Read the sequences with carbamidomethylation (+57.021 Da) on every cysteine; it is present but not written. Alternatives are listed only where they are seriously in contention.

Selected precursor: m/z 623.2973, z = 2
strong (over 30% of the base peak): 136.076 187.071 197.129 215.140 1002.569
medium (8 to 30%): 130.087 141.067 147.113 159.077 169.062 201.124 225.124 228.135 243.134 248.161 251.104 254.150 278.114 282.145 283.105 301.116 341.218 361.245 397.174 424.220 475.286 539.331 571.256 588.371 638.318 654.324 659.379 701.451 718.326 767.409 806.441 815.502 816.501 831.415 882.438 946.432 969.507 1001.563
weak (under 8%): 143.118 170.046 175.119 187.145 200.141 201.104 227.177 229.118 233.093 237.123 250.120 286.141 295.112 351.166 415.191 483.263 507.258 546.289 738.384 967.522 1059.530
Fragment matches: 147.11 (y1+ +K), 424.22 (y3+ +NY), 571.26 (y4+ +M(+15.99)), 718.33 (y5+ +F), 831.42 (y6+ +L), 946.43 (y7+ +D), 1059.53 (y8+ +I), 187.07 (b2+ +EG), 130.09 (y1-NH3+), 507.26 (y4-CH4SO+), 654.32 (y5-CH4SO+), 767.41 (y6-CH4SO+), 882.44 (y7-CH4SO+), 169.06 (b2-H2O+), 282.15 (b3-H2O+), 397.17 (b4-H2O+), 159.08 (a2+), 286.14 (GID internal), 136.08 (Y immonium)
Best hit: EGIDLFM(+15.99)NYK
Est. probability: 99%
PTMs: oxidation on M7
Chemical formula: C56H84N12O18S
Calculated mass: 1244.5747 Da
Explained intensity: 36%
Bonds covered: 7 of 9
Measured neutral mass: 1244.580 Da
Order not shown by the fragments: E1-G2, N8-Y9
Likely interfering peptide: EIGENLLNITK (2+, m/z 622.35): 243.13 (b2+), 248.16 (y2+), 361.25 (y3+), 475.29 (y4+), 588.37 (y5+), 815.50 (y7+), 1001.56 (y9+)

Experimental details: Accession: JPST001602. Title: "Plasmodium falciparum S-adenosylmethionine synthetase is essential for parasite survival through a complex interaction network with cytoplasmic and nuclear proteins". Recorded for this sample: organism: Plasmodium falciparum; strain: NF54; extract: streptavidin pull-down of biotinylated proteins; method: nanoLC-MS/MS Orbitrap Exploris 480 DDA positive mode. The protease used was trypsin. Dissociation method: HCD.